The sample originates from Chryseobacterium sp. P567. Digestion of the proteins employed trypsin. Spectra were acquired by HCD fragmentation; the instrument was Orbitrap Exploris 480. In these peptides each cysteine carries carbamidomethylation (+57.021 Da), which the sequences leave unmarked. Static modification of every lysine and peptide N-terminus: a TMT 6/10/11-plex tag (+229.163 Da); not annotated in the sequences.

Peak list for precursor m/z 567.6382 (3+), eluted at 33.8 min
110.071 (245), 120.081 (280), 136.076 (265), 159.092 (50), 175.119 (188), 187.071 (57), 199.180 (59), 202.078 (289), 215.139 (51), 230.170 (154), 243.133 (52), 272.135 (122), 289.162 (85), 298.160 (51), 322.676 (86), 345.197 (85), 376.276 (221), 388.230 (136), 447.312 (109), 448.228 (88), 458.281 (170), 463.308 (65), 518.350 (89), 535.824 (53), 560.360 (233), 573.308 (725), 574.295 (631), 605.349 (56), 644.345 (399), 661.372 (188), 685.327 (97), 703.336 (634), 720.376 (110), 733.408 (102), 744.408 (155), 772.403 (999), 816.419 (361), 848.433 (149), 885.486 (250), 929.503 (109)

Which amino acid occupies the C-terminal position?
R, that is, arginine.

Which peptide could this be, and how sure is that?
#1 DIN(deam)AQLLEGEVNR 99%

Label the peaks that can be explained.
ion	m/z
y1	175.119
int N(deam)A	187.071
int LE-CO	215.139
intact tag	230.170
int LE	243.133
y2-NH3	272.135
y2	289.162
b1	345.197
y3	388.230
b2	458.281
b3	573.308
y5	574.295
b4	644.345
y6-H2O	685.327
y6	703.336
a5	744.408
b5	772.403
y7	816.419
b6	885.486
y8	929.503

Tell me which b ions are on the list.
b1, b2, b3, b4, b5 and b6.

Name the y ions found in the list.
y1, y2, y3, y5, y6, y7 and y8.

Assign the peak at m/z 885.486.
m/z 885.486 is identified as b6, representing the first 6 residues (DINAQL), charge 1+.